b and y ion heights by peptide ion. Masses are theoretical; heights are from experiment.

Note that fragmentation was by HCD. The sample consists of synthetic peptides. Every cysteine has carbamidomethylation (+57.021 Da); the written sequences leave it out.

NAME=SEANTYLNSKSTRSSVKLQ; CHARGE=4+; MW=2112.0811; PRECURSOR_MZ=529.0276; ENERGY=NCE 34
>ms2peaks
147.076 | 41 = y1
217.082 | 100 = b2
260.160 | 20 = y2
288.119 | 10 = b3
388.255 | 10 = y3
407.570 | 1 = y11+++
445.584 | 5 = y12+++
459.772 | 1 = y8++
483.279 | 12 = y13+++
503.210 | 2 = b5
503.288 | 12 = y9++
537.634 | 16 = y14+++
567.336 | 9 = y10++
571.316 | 17 = y15+++
610.852 | 18 = y11++
633.009 | 9 = y17+++
667.873 | 46 = y12++
724.415 | 47 = y13++
805.947 | 24 = y14++
856.471 | 15 = y15++
913.492 | 3 = y16++
918.537 | 3 = y8
1005.569 | 9 = y9
1133.664 | 2 = y10
1220.696 | 3 = y11
1334.739 | 2 = y12

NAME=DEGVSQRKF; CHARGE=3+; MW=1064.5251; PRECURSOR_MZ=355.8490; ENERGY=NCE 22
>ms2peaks
166.086 | 9 = y1
245.077 | 18 = b2
333.190 | 36 = y5++
382.724 | 9 = y6++
411.235 | 100 = y7++
475.756 | 23 = y8++
665.373 | 17 = y5

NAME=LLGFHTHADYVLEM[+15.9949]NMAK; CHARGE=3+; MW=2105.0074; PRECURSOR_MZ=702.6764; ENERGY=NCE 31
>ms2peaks
147.113 | 37 = y1
218.150 | 25 = y2
227.175 | 47 = b2
284.197 | 22 = b3
349.190 | 14 = y3
403.719 | 4 = b7++
426.701 | 9 = y7++
463.233 | 23 = y4
496.751 | 100 = b9++
568.324 | 5 = b5
578.283 | 66 = b10++
610.269 | 31 = y5
627.817 | 17 = b11++
739.311 | 72 = y6
748.880 | 7 = b13++
769.853 | 8 = y13++
806.431 | 8 = b7
852.395 | 100 = y7
879.419 | 8 = b15++
940.427 | 60 = y16++
951.464 | 26 = y8
992.495 | 38 = b9
996.969 | 9 = y17++
1114.527 | 17 = y9
1155.558 | 24 = b10
1229.554 | 8 = y10
1254.627 | 16 = b11
1300.591 | 6 = y11
1437.650 | 7 = y12

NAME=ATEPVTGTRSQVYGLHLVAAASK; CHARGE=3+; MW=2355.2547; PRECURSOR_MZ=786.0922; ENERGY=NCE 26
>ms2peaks
147.113 | 3 = y1
173.092 | 10 = b2
234.145 | 4 = y2
302.135 | 5 = b3
305.182 | 3 = y3
398.737 | 11 = y8++
447.256 | 5 = y5
455.279 | 2 = y9++
483.790 | 6 = y10++
498.256 | 2 = b5
546.325 | 7 = y6
564.786 | 3 = b11++
565.322 | 6 = y11++
599.304 | 2 = b6
614.320 | 4 = b12++
656.325 | 2 = b7
659.409 | 9 = y7
722.401 | 2 = y14++
724.362 | 3 = b14++
757.373 | 2 = b8
796.468 | 9 = y8
849.434 | 7 = b16++
879.487 | 15 = y17++
905.976 | 6 = b17++
909.552 | 2 = y9
930.010 | 21 = y18++
955.510 | 5 = b18++
966.573 | 6 = y10
979.545 | 9 = y19++
991.029 | 2 = b19++
1026.547 | 2 = b20++
1028.071 | 100 = y20++
1062.066 | 3 = b21++
1092.592 | 15 = y21++
1105.582 | 3 = b22++
1129.636 | 6 = y11
1227.633 | 4 = b12
1560.802 | 3 = b15

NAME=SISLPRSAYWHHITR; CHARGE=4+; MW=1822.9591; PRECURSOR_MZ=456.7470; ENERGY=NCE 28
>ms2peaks
175.119 | 2 = y1
201.123 | 6 = b2
263.658 | 5 = y4++
276.167 | 1 = y2
288.155 | 1 = b3
332.188 | 4 = y5++
389.251 | 5 = y3
425.228 | 1 = y6++
475.250 | 5 = y11+++
512.944 | 3 = y12+++
526.310 | 12 = y4
541.955 | 100 = y13+++
542.278 | 77 = y8++
579.650 | 3 = y14+++
585.794 | 1 = y9++
663.369 | 3 = y5
712.371 | 5 = y11++
768.913 | 1 = y12++
812.429 | 1 = y13++
849.448 | 1 = y6

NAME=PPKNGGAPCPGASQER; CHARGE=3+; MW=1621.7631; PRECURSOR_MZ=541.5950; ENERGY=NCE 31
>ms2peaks
175.119 | 3 = y1
304.162 | 1 = y2
311.669 | 2 = b7++
323.208 | 2 = b3
360.195 | 14 = b8++
372.685 | 47 = y7++
440.211 | 31 = b9++
452.701 | 1 = y8++
488.737 | 1 = b10++
501.227 | 9 = y9++
517.248 | 4 = b11++
519.252 | 11 = y4
551.294 | 2 = b6
590.289 | 8 = y5
622.331 | 25 = b7
647.311 | 19 = y6
719.383 | 1 = b8
744.363 | 100 = y7
763.362 | 2 = y15++
879.414 | 11 = b9
904.394 | 4 = y8
1001.447 | 1 = y9

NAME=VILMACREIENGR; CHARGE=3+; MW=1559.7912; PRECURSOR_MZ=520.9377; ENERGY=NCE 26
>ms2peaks
175.119 | 1 = y1
213.160 | 12 = b2
232.140 | 1 = y2
326.244 | 2 = b3
346.183 | 1 = y3
437.230 | 1 = y7++
475.226 | 1 = y4
517.246 | 2 = y8++
552.764 | 12 = y9++
588.310 | 1 = y5
618.285 | 26 = y10++
674.827 | 100 = y11++
731.369 | 10 = y12++

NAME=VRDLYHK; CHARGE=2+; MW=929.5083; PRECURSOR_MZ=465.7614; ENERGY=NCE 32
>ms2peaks
147.113 | 40 = y1
256.177 | 4 = b2
284.172 | 16 = y2
371.204 | 16 = b3
392.709 | 13 = b6++
484.288 | 14 = b4
647.351 | 100 = b5
675.346 | 6 = y5
784.410 | 49 = b6

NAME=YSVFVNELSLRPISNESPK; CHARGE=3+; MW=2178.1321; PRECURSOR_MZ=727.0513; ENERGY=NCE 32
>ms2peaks
147.113 | 10 = y1
244.166 | 57 = y2
251.103 | 35 = b2
331.198 | 20 = y3
350.171 | 7 = b3
460.240 | 2 = y4
497.239 | 4 = b4
514.280 | 2 = y9++
570.822 | 2 = y10++
574.283 | 3 = y5
614.338 | 10 = y11++
661.315 | 6 = y6
670.880 | 13 = y12++
735.402 | 10 = y13++
774.399 | 1 = y7
792.423 | 65 = y14++
803.435 | 1 = b14++
841.957 | 67 = y15++
871.452 | 12 = y8
915.491 | 100 = y16++
924.978 | 1 = b16++
965.026 | 35 = y17++
1008.542 | 27 = y18++
1027.553 | 4 = y9
1140.637 | 2 = y10
1227.669 | 7 = y11
1469.796 | 2 = y13
1583.839 | 4 = y14
1682.907 | 1 = y15

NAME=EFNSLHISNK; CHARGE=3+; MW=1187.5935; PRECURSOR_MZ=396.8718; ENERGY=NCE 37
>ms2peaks
147.113 | 52 = y1
261.156 | 37 = y2
299.669 | 72 = y5++
348.188 | 100 = y3
356.211 | 8 = y6++
399.727 | 7 = y7++
456.749 | 2 = y8++
461.272 | 65 = y4
598.331 | 41 = y5
711.415 | 4 = y6
798.447 | 3 = y7